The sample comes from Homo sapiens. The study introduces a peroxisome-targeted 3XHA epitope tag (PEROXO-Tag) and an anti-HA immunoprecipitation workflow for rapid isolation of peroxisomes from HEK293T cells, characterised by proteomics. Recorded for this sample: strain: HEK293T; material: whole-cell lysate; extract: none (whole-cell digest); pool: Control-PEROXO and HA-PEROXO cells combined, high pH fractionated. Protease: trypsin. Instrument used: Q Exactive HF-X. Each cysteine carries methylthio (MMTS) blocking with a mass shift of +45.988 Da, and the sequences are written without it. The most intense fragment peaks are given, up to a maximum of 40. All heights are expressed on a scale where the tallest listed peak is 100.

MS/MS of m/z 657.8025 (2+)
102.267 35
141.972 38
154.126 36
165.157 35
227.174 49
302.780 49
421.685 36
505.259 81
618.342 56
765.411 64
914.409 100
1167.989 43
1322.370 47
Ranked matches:
#1 LGTECFLAQMR [high, 90%]
Molecular formula: C55H91N15O16S3
Precursor error: -2.0 ppm
Matched intensity: 45%
Cleavages seen: 4 of 10
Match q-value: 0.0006
Protein's organism: Homo sapiens
Peak annotations: 914.409 -> y7; 505.259 -> y4; 765.411 -> y6; 618.342 -> y5